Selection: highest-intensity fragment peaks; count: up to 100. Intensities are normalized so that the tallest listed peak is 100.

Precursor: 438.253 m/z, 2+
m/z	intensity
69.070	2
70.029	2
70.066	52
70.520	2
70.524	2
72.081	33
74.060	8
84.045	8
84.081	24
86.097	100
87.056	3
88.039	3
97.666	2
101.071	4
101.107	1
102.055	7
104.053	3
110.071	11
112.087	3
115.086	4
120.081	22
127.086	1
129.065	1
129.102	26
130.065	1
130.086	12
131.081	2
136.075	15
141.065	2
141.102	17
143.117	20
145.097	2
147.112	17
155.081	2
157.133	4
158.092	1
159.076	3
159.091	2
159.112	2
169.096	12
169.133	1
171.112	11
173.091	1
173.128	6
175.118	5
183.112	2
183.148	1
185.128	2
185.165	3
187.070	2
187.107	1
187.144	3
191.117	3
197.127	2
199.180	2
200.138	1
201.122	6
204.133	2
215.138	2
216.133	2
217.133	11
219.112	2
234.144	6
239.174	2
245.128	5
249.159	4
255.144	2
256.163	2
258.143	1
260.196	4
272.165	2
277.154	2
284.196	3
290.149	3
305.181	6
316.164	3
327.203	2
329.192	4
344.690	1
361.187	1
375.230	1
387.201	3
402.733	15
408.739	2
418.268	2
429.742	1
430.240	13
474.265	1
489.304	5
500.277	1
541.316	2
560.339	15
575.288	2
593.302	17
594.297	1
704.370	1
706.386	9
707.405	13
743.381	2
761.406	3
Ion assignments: immonium L/I at 86.097, immonium P at 70.066, y1-H2O at 129.102, immonium K-NH3 at 84.081, immonium F at 120.081, y1 at 147.112, a2 at 141.102, y6 at 560.339, y8^2+ at 402.733, y7 at 707.405, y1-NH3 at 130.086, b2 at 169.096, internal-PF-CO at 217.133, y2 at 234.144, y3 at 305.181, y4-NH3^2+ at 201.122, y5 at 489.304, internal-PF at 245.128, internal-AL-CO at 157.133, b3 at 316.164, internal-FAA at 290.149, internal-FA-CO at 191.117, b4 at 387.201, internal-AS at 159.076, internal-AL at 185.128, y4 at 418.268, internal-AAL at 256.163, internal-AS-CO at 131.081, y2-H2O at 216.133, internal-FA at 219.112, internal-AALA at 327.203, internal-AS-H2O at 141.065, immonium K at 101.107, parent-NH3^2+ at 429.742
Top candidate: APFAALASK
Assignment confidence: 0.99
Modifications: none; Formula: C41H66N10O11; Calculated monoisotopic mass: 874.4913 Da; Precursor neutral mass: 874.491 Da; Residues whose order the peaks leave open: none

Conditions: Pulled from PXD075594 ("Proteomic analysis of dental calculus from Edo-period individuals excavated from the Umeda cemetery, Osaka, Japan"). Calculus (<10 mg) decalcified with EDTA (Tryps-IN protocol); EDTA supernatant and washed pellet fractions digested with trypsin and Lys-C, C18 StageTip cleanup; LC-MS/MS on Orbitrap Q Exactive Plus. Recorded for this sample: organism: Homo sapiens; material: dental calculus (archaeological). enzyme=trypsin. Tandem mass spectra were obtained on Q Exactive Plus by means of HCD fragmentation.